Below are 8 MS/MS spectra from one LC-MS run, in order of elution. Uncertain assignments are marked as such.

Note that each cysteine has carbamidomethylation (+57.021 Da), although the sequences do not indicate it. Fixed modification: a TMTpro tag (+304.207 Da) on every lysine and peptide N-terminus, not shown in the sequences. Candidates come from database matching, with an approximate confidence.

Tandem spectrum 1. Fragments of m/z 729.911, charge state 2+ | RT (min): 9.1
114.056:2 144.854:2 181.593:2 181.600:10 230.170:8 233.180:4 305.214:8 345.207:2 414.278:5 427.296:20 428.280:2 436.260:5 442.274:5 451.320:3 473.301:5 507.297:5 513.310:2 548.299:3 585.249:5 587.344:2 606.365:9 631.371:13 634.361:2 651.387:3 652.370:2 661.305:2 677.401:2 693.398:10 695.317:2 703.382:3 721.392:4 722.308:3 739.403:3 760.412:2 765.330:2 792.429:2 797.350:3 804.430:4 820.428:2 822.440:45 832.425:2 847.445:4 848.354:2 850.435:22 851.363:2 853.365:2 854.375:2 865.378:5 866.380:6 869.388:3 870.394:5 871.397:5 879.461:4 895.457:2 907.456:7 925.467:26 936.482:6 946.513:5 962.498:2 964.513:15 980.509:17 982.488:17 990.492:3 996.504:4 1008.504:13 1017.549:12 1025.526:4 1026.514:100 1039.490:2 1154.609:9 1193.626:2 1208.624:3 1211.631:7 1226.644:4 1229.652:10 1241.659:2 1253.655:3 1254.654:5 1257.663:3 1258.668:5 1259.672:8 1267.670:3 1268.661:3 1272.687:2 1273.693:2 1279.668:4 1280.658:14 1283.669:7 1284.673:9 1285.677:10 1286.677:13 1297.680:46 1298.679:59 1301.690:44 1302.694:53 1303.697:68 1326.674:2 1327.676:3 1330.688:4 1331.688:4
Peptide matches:
1. HAVSEGTK, carrying a sodium ion in place of a proton (+21.982 Da) at an undetermined site (prob. 40%)
2. something else (prob. 60%)
Explained peaks: 822.440 a5; 850.435 b5; 980.509 a7; 1008.504 b7; 1017.549 y7; 305.214 whole tag; 907.456 b6; 414.278 a1; 946.513 y6; 442.274 b1; 879.461 a6; 847.445 y5; 721.392 precursor-NH3^2+; 990.492 b7-H2O; 451.320 y1; 513.310 b2; 832.425 b5-H2O; 760.412 y4

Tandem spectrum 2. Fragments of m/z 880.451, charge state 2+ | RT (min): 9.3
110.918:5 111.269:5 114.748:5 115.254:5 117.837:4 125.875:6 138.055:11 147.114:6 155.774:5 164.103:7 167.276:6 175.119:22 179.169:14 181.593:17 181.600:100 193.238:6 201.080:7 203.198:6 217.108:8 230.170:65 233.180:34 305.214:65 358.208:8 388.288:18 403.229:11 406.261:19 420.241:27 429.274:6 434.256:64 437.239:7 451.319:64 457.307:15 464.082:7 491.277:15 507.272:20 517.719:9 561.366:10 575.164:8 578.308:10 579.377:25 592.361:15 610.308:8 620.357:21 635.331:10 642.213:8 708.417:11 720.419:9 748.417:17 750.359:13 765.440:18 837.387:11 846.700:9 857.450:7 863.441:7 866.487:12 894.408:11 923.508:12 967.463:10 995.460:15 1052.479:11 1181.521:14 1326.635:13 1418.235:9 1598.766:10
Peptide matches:
1. EGSGS(fo)SGTGEQK (prob. 85%)
2. EGSGSS(fo)GTGEQK (prob. 5%)
Positional isomers that this scan does not fully resolve.
Explained peaks for the leading candidate: 305.214 whole tag; 451.319 y1; 434.256 b1; 579.377 y2; 406.261 a1; 765.440 y4; 748.417 y4-NH3; 995.460 b8; 491.277 b2; 1181.521 b10; 1326.635 y11; 750.359 b5; 866.487 y5; 923.508 y6; 708.417 y3; 837.387 b6; 1052.479 b9; 894.408 b7; 967.463 a8; 578.308 b3; 635.331 b4; 561.366 y2-H2O

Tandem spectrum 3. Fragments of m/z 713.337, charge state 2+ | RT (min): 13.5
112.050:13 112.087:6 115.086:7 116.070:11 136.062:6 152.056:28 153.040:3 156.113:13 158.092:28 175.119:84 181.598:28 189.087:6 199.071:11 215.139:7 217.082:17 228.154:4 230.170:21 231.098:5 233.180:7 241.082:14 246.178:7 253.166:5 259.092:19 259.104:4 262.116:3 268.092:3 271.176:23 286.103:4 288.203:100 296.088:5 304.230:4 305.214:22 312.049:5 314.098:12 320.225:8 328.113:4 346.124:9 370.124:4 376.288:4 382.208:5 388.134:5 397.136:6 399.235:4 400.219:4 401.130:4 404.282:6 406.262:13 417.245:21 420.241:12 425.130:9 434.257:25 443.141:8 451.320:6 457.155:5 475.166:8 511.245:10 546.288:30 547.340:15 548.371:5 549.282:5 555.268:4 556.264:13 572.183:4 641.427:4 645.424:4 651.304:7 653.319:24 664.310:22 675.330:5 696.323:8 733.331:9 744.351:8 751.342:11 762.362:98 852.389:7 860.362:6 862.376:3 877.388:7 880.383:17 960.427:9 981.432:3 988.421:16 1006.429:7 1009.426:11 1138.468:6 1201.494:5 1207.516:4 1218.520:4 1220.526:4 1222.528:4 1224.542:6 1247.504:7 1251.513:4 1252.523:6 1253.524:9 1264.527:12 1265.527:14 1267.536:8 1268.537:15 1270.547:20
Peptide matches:
1. DT(fo)DSEEEIR (prob. 90%)
Explained peaks: 288.203 y2; 762.362 y6; 175.119 y1; 546.288 y4; 158.092 y1-NH3; 271.176 y2-NH3; 664.310 b3; 305.214 whole tag; 417.245 y3; 259.092 internal-EE; 217.082 internal-SE; 880.383 b5; 988.421 y8-H2O; 241.082 internal-EE-H2O; 420.241 b1; 1009.426 b6; 199.071 internal-SE-H2O; 751.342 b4; 346.124 internal-SEE; 733.331 b4-H2O; 744.351 y6-H2O; 475.166 internal-SEEE; 1006.429 y8; 877.388 y7; 852.389 a5; 189.087 internal-SE-CO; 860.362 y7-NH3; 112.087 imm. R-NH3; 1138.468 b7; 388.134 internal-EEE; 675.330 y5; 231.098 internal-EE-CO; 549.282 b2; 399.235 y3-H2O; 370.124 internal-EEE-H2O; 400.219 y3-NH3; 328.113 internal-SEE-H2O; 981.432 a6; 862.376 b5-H2O

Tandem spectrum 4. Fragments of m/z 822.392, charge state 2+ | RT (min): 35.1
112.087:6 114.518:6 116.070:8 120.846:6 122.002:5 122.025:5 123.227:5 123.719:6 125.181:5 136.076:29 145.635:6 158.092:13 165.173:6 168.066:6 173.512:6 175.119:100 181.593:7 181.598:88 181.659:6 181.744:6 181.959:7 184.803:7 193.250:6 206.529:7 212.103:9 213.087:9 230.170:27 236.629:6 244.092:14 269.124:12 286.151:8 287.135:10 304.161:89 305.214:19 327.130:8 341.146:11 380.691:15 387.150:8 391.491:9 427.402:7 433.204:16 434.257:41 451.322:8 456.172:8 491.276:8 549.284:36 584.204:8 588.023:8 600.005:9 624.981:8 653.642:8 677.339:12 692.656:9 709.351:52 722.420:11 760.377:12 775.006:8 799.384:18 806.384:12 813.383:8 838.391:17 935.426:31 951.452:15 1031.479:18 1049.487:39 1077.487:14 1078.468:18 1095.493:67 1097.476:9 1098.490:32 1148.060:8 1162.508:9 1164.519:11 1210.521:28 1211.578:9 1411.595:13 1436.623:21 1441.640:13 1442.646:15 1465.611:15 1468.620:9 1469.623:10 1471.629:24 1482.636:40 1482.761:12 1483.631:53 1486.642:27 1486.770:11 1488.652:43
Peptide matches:
1. EDQT(fo)EYLEER (prob. 90%)
Explained peaks: 175.119 y1; 304.161 y2; 1095.493 y8; 709.351 y5; 434.257 b1; 549.284 b2; 1098.490 b6; 935.426 b5; 136.076 imm. Y; 1210.521 y9; 305.214 whole tag; 1078.468 y8-NH3; 838.391 y6; 433.204 y3; 1077.487 y8-H2O; 244.092 internal-DQ; 158.092 y1-NH3; 677.339 b3; 806.384 b4; 287.135 y2-NH3; 1211.578 b7; 387.150 internal-QT(fo)E; 813.383 precursor-H2O^2+; 286.151 y2-H2O; 112.087 imm. R-NH3

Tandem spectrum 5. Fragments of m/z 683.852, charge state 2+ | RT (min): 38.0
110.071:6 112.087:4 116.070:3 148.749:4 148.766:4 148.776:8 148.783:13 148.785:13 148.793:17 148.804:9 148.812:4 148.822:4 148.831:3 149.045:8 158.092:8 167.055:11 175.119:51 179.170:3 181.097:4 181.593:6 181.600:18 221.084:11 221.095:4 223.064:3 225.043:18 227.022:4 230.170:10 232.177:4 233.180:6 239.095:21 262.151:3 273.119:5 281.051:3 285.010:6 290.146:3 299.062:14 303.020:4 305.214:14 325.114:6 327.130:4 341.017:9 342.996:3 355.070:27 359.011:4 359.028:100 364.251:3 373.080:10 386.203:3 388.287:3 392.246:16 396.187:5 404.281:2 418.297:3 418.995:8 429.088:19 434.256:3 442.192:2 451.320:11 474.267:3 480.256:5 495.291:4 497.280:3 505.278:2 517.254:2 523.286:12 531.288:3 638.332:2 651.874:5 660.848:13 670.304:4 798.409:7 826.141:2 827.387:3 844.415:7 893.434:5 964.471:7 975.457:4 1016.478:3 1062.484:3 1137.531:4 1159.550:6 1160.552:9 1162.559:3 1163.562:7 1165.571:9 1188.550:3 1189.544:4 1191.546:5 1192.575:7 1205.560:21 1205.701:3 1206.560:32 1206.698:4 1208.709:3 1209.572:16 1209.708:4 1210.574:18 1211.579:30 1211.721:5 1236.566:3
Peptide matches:
1. SMPTS(fo)GALDR (prob. 50%)
2. SMPT(fo)SGALDR (prob. 40%)
Positional isomers that this scan does not fully resolve.
Explained peaks for the leading candidate: 175.119 y1; 392.246 b1; 305.214 whole tag; 523.286 b2; 158.092 y1-NH3; 844.415 y8; 1192.575 b9; 964.471 b7; 273.119 y2-NH3; 893.434 b6; 975.457 y9; 495.291 a2; 112.087 imm. R-NH3; 386.203 y3-NH3; 827.387 y8-NH3; 364.251 a1; 531.288 y5; 290.146 y2; 474.267 y4; 505.278 b2-H2O

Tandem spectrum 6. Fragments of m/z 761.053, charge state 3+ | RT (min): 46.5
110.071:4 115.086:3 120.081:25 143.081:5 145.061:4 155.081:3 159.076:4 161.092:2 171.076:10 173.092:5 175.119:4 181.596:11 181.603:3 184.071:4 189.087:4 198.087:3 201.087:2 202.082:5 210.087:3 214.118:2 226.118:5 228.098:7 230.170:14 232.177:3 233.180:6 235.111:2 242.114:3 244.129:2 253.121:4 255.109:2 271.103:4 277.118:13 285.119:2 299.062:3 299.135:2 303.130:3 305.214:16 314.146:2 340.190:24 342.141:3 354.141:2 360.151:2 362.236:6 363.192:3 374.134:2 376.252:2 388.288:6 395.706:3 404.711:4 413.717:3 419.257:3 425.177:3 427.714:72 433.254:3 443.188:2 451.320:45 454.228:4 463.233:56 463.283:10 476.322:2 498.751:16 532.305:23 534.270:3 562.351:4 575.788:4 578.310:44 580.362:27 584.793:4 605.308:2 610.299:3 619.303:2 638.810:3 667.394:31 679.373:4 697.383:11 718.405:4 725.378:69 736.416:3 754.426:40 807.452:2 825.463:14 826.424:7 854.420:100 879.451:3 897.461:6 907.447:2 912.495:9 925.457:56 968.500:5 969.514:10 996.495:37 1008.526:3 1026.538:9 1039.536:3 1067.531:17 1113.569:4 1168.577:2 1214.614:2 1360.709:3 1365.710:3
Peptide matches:
1. GTS(fo)FEAAATSGGSASSEK (prob. 80%)
2. something else (prob. 20%)
Explained peaks: 854.420 b5; 725.378 b4; 925.457 b6; 451.320 y1; 578.310 b3; 754.426 y4; 996.495 b7; 667.394 y3; 580.362 y2; 120.081 imm. F; 1067.531 b8; 305.214 whole tag; 825.463 y5; 277.118 internal-FE; 697.383 a4; 969.514 y7; 463.283 b2; 171.076 internal-TS-H2O; 1026.538 y8; 912.495 y6; 826.424 a5; 897.461 a6; 362.236 b1; 968.500 a7; 202.082 internal-SGG; 226.118 internal-AAT-H2O; 173.092 internal-AT; 143.081 internal-AA; 1113.569 y9; 145.061 internal-SG; 184.071 internal-SGG-H2O; 562.351 y2-H2O; 159.076 internal-SA; 189.087 internal-TS; 155.081 internal-AT-H2O; 736.416 y4-H2O; 115.086 internal-AA-CO; 1008.526 y8-H2O; 1039.536 a8; 303.130 internal-TSGG; 201.087 internal-EA; 244.129 internal-AAT; 161.092 internal-TS-CO; 907.447 b6-H2O; 214.118 internal-AAA; 1214.614 y10; 1168.577 b9; 807.452 y5-H2O

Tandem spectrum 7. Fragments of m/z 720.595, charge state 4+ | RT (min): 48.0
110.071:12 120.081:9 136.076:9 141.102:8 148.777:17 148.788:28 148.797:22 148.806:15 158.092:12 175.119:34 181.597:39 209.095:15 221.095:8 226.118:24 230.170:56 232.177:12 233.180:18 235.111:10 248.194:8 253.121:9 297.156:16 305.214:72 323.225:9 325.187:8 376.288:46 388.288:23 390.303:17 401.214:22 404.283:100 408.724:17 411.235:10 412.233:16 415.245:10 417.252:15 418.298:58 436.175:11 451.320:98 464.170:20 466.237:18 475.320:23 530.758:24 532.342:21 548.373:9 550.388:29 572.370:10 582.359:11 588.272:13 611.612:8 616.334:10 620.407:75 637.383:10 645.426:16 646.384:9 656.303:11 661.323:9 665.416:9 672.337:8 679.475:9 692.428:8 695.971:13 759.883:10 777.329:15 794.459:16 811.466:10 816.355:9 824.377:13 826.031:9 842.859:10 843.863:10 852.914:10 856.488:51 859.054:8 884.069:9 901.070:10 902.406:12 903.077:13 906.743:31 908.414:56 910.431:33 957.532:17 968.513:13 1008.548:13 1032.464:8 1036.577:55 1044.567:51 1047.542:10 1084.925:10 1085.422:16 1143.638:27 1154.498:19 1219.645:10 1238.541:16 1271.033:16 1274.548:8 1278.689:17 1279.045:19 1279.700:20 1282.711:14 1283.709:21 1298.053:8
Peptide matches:
1. VAGGGTAGGDRWEGEDEDEDVK plus a sodium ion in place of a proton (+21.982 Da), site not determined (prob. 90%)
Explained peaks: 404.283 b1; 451.320 y1; 305.214 whole tag; 376.288 a1; 910.431 b16^2+; 550.388 y2; 530.758 y6^2+; 475.320 b2; 532.342 b3; 466.237 y5^2+; 408.724 y4^2+; 1238.541 y21^2+; 588.272 y7^2+; 759.883 b13^2+; 1047.542 b10; 852.914 b15^2+; 646.384 b5; 826.031 y21^3+; 665.416 y3; 1032.464 b18^2+; 611.612 y12^3+

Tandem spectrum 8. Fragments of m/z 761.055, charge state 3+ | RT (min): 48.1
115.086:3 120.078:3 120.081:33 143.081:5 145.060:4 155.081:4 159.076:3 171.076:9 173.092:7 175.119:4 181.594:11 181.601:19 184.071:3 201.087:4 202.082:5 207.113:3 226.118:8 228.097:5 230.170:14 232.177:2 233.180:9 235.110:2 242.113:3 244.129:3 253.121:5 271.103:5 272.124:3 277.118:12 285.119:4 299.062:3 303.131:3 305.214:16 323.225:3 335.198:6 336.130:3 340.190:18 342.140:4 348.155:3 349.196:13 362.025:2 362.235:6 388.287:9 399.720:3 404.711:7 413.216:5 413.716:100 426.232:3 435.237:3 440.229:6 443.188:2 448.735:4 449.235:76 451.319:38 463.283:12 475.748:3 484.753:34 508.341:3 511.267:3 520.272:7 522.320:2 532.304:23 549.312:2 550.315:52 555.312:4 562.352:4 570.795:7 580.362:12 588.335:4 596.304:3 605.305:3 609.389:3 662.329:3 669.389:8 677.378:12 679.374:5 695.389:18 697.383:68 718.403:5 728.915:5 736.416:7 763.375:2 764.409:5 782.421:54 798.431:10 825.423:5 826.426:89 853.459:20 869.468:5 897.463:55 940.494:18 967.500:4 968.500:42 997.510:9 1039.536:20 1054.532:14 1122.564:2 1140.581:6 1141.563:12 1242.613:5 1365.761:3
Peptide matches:
1. GTSFEAAATSGGSASS(fo)EK (prob. 90%)
Explained peaks: 826.426 b5; 697.383 b4; 897.463 b6; 782.421 y4; 550.315 b3; 968.500 b7; 451.319 y1; 120.081 imm. F; 532.304 b3-H2O; 853.459 y5; 1039.536 b8; 940.494 y6; 695.389 y3; 305.214 whole tag; 1054.532 y8; 463.283 b2; 277.118 internal-FE; 580.362 y2; 677.378 y3-H2O; 1141.563 y9; 798.431 a5; 997.510 y7; 669.389 a4; 226.118 internal-AAT-H2O; 173.092 internal-AT; 1140.581 b9; 362.235 b1; 869.468 a6; 143.081 internal-AA; 202.082 internal-SGG; 679.374 b4-H2O; 1242.613 y10; 764.409 y4-H2O; 155.081 internal-AT-H2O; 201.087 internal-EA; 145.060 internal-SG; 562.352 y2-H2O; 115.086 internal-AA-CO; 244.129 internal-AAT; 159.076 internal-SA; 272.124 internal-EAA; 184.071 internal-SGG-H2O; 348.155 internal-FEA; 303.131 internal-TSGG; 207.113 internal-SF-CO; 235.110 internal-SF; 522.320 a3; 1122.564 b9-H2O

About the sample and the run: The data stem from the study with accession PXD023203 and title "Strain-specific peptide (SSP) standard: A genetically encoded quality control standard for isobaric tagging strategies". In terms of species, the sample is from Mus musculus. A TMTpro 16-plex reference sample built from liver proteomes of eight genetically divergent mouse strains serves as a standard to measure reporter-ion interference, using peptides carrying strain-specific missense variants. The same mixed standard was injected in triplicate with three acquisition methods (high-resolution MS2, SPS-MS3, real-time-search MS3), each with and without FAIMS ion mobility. Experimental condition: material: liver; mixed channels: liver from 8 mouse strains (129S1/SvImJ, A/J, C57BL/6J, CAST/EiJ, NOD/ShiLtJ, NZO/HlLtJ, PWK/PhJ, WSB/EiJ). The proteins underwent trypsin digestion. The instrument in this experiment was Orbitrap Eclipse; ions were fragmented by HCD.